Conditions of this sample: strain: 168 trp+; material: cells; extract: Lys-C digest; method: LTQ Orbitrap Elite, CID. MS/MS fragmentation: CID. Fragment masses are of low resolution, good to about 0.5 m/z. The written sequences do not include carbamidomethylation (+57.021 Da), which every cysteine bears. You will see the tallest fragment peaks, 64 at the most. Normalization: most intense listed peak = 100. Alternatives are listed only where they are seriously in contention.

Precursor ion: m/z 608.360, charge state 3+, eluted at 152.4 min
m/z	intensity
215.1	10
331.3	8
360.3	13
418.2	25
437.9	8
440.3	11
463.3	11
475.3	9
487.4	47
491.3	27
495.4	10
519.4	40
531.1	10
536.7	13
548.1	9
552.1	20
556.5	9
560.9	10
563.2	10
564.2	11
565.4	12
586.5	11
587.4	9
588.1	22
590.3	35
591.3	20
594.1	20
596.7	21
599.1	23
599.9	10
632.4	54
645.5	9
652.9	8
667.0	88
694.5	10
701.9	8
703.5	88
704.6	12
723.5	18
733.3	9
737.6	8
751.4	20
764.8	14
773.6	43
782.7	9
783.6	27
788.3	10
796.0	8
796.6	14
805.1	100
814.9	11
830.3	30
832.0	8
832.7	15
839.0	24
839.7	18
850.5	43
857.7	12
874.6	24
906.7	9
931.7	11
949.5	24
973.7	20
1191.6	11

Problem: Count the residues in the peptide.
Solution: Residues: 16.

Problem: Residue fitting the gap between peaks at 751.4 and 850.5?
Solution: Between the peaks lies a gap of 99.1, matching valine (V), for which the residue mass is 99.1.

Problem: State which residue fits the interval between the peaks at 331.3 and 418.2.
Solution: gap=86.9; residue=serine (S); residue mass=87.0

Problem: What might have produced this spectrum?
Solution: {"LTYLPYVVK[Carbamyl]ALTSALK": 0.90}

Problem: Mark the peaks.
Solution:
ion	m/z
b2	215.1
y3	331.3
b3-18	360.3
y4	418.2
y8^2+	437.9
a4	463.3
b8^2+	475.3
y9^2+	487.4
b4	491.3
y5	519.4
b9^2+	560.9
b10^2+	596.7
y6	632.4
b11^2+	652.9
y12^2+	667.0
b12-18^2+	694.5
y7	703.5
y7 isotope	704.6
y13^2+	723.5
b6	751.4
b14-18^2+	773.6
b14^2+	782.7
y14^2+	805.1
b15^2+	839.0
b7	850.5
y8	874.6
b8	949.5
y9	973.7
b10	1191.6

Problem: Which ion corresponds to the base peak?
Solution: It is y14^2+ at m/z 805.1: the last 14 residues (YLPYVVKALTSALK), charge 2+.

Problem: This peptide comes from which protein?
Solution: Dihydrolipoyllysine-residue acetyltransferase component of pyruvate dehydrogenase complex (pdhC, P21883), residues 267 to 282.

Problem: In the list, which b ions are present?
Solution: b2, b4, b6, b7, b8, b9, b10, b11, b14 and b15.

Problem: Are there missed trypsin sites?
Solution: No.